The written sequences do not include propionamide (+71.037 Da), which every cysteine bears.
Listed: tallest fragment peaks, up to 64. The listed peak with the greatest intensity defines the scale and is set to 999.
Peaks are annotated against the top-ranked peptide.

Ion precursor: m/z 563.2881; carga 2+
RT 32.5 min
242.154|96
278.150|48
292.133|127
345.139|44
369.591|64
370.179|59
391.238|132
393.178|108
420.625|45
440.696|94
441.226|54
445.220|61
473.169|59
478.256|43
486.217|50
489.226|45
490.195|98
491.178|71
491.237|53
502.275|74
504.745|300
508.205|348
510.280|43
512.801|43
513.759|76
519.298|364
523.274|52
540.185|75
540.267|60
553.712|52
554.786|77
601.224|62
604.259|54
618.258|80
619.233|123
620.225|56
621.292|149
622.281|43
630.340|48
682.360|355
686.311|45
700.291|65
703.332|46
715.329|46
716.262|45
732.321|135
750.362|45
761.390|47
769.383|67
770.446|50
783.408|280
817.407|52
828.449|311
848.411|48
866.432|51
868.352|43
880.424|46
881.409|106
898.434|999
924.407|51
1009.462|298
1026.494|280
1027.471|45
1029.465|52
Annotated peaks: 898.434: y_7, 519.298: y_4, 682.360: y_5, 508.205: internal QDTY, 504.745: y_8-18^2, 1009.462: y_8-17, 783.408: y_6, 1026.494: y_8, 391.238: y_3, 393.178: internal TYQ, 881.409: y_7-17, 502.275: y_4-17, 278.150: y_2, 848.411: b_7, 880.424: y_7-18, 345.139: internal QDT
Peptide call: VQDTYQIMK [99%]
Formula: C49H80N12O16S
Calculated monoisotopic mass: 1124.5536 Da
Matched intensity: 54%
Bonds covered: 7 of 8
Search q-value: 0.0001
From protein: Hepatocyte growth factor-regulated tyrosine kinase substrate (HGS, O14964)
Protein positions: 128-136
Protein's organism: Homo sapiens
Observed mass: 1124.562 Da
Peptide ends: one end was not made by the enzyme

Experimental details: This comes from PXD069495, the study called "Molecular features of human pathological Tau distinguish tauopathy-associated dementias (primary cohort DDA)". organism=Homo sapiens. Sample conditions: material: cerebral cortex; clinical group: Alzheimer disease; extract: sarkosyl-insoluble fraction. Enzyme used for proteolysis: trypsin. The instrument used was timsTOF Pro.